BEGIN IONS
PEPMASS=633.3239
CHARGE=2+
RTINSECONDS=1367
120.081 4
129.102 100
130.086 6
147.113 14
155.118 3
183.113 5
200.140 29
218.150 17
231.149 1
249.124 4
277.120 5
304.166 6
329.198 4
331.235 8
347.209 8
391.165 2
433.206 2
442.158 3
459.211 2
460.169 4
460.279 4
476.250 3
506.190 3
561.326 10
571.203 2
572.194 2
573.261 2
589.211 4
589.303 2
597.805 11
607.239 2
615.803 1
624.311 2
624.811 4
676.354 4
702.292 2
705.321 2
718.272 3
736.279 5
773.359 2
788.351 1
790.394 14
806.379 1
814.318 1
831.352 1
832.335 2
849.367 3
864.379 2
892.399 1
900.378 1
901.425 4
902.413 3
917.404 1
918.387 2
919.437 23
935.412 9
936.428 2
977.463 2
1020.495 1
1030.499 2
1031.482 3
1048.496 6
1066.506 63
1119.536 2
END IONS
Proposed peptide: AKFENDTEIAK, 99%
Modifications: none
Calculated monoisotopic mass: 1264.6299 Da
Mass error: +2.6 ppm
Intensity explained: 85%
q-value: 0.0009
Observed mass: 1264.633 Da
Matched peaks: imm(F) (120.081); y_1-H2O (129.102); y_1-NH3 (130.086); y_1 (147.113); b_2-NH3 (183.113); b_2 (200.140); y_2 (218.150); internal-FE-CO (249.124); internal-FE (277.120); b_3-H2O (329.198); y_3 (331.235); b_3 (347.209); internal-FEN (391.165); internal-DTEI (459.211); internal-ENDT (460.169); y_4 (460.279); b_4 (476.250); internal-FEND (506.190); y_5 (561.326); y_10 2+ (597.805); prec-NH3 2+ (624.811); y_6 (676.354); b_6 (705.321); y_7 (790.394); y_8-H2O (901.425); y_8-NH3 (902.413); b_8-H2O (917.404); b_8-NH3 (918.387); y_8 (919.437); b_8 (935.412); a_9 (1020.495); b_9 (1048.496); y_9 (1066.506); b_10 (1119.536)

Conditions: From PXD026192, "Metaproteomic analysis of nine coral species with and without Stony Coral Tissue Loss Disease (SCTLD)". Conditions of this sample: organism: Pseudodiploria strigosa; material: coral nubbin (tissue with skeleton). Protease used: trypsin. Measurements were performed with Orbitrap Fusion Lumos as the instrument.